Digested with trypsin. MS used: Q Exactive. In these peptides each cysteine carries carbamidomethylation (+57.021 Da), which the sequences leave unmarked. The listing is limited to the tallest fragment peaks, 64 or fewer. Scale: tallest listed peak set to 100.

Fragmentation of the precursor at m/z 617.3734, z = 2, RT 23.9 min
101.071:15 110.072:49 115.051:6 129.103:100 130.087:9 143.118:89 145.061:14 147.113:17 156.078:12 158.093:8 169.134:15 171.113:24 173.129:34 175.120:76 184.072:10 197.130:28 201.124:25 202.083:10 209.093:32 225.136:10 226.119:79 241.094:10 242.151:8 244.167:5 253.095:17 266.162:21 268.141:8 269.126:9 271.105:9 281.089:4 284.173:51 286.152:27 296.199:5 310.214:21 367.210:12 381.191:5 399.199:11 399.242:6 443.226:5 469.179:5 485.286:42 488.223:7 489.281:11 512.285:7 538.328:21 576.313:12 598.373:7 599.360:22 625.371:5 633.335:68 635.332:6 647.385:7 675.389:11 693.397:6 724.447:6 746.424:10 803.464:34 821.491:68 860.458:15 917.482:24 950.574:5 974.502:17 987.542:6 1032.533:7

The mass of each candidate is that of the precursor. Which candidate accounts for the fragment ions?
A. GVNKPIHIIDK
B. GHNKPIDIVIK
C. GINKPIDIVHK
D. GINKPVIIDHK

Answer: D, GINKPVIIDHK.

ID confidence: 99%
Marked peaks: 110.072: imm. H; 129.103: y(1)-H2O; 130.087: y(1)-NH3; 143.118: a(2); 147.113: y(1); 171.113: b(2); 266.162: y(2)-H2O; 284.173: y(2); 310.214: internal-PVI; 381.191: y(3)-H2O; 399.199: y(3); 512.285: y(4); 538.328: internal-PVIID; 625.371: y(5); 675.389: internal-PVIIDH; 724.447: y(6); 821.491: y(7); 950.574: b(9)